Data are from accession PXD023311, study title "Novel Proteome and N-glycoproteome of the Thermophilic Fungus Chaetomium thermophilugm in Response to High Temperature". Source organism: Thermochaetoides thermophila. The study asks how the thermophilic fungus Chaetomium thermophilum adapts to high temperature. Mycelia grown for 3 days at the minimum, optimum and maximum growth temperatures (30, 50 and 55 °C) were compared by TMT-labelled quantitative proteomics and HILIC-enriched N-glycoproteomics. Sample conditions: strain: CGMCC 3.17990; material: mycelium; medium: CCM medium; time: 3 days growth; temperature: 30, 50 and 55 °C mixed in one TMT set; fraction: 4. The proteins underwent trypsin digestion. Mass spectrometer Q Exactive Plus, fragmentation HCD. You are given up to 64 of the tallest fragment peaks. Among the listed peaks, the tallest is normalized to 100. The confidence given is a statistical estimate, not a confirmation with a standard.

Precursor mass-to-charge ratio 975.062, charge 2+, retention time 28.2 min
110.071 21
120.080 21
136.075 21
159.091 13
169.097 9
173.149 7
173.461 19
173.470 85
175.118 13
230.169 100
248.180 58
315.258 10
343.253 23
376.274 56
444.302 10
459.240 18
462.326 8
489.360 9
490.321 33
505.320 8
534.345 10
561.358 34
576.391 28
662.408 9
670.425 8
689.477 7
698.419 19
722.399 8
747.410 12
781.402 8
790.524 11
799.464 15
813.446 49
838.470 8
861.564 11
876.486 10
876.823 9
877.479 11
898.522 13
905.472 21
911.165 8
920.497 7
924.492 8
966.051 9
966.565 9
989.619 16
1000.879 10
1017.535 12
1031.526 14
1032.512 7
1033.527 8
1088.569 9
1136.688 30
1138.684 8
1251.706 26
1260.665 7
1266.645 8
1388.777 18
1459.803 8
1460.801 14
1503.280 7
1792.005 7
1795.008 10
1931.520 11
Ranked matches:
* [TMT6plex]-LFAHDFGAATISIK[TMT6plex] - 99%
Mods: a TMT 6/10/11-plex tag on the N-terminus and a TMT 6/10/11-plex tag on K14; Molecular formula: C86[13C]8H147N19[15N]2O23; Backbone bonds with an ion: 13 of 13; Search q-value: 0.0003; Source protein: Secreted protein (CTHT_0049140, G0SB73); Taxon: Chaetomium thermophilum; Neutral mass: 1948.109 Da; Residues the ladder does not order: none
Assignments: H immonium 110.071, F immonium 120.080, cleaved tag 230.169, a1 315.258, b1 343.253, y1 376.274, a2 462.326, y2 489.360, b2 490.321, b3 561.358, y3 576.391, a4 670.425, y4 689.477, b4 698.419, y5 790.524, b5 813.446, y6 861.564, precursor-H2O^2+ 966.051, precursor-NH3^2+ 966.565, y8 989.619, b7 1017.535, b8 1088.569, y9 1136.688, y10 1251.706, b10 1260.665, y11 1388.777, y12 1459.803, y12 isotope 1460.801